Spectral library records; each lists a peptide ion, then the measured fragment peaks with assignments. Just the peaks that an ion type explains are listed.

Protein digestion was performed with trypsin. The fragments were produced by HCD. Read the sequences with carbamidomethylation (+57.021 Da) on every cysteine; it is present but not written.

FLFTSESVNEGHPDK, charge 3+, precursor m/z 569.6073
161.0920 6 int TS-CO
171.0766 7 int TS-H2O
189.0869 10 int TS
199.0716 4 int SE-H2O
217.0819 9 int SE
221.1289 24 int FT-CO
231.1138 7 int FT-H2O
233.1652 100 a2
249.1239 12 int FT
261.1602 34 b2
262.1391 4 y2
304.1168 4 int SES
359.1931 40 y3
438.1731 6 int NEGH
491.7325 5 y9++
496.2540 5 y4
553.2750 13 y5
590.7661 4 y11-H2O++
599.7722 9 y11++
650.2925 8 y12++
682.3143 7 y6
723.8309 5 y13++
779.3381 7 y7-NH3
796.3593 30 y7
812.3720 4 b7
895.4243 13 y8
982.4593 25 y9
1093.4803 3 y10-H2O
1111.5094 10 y10
1181.5201 3 y11-NH3
1198.5376 25 y11
1299.5800 6 y12
Match probability: 0.99

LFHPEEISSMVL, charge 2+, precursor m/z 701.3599
231.1707 49 y2
398.2199 50 b3
753.3555 34 b6
760.3893 31 y7-H2O
866.4357 45 b7
953.4634 25 b8
1004.4816 50 y9
1022.4862 97 b9-H2O
1040.5009 100 b9
1153.5367 43 b10-H2O
1171.5446 41 b10
Match probability: 0.99

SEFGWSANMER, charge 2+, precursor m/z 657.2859
159.0924 42 Imm-W
175.1198 54 y1
189.0881 42 a2
217.0826 79 b2
620.2831 30 y5
707.3177 100 y6
893.3952 39 y7
950.4209 80 y8
1097.4860 53 y9
Match probability: 0.99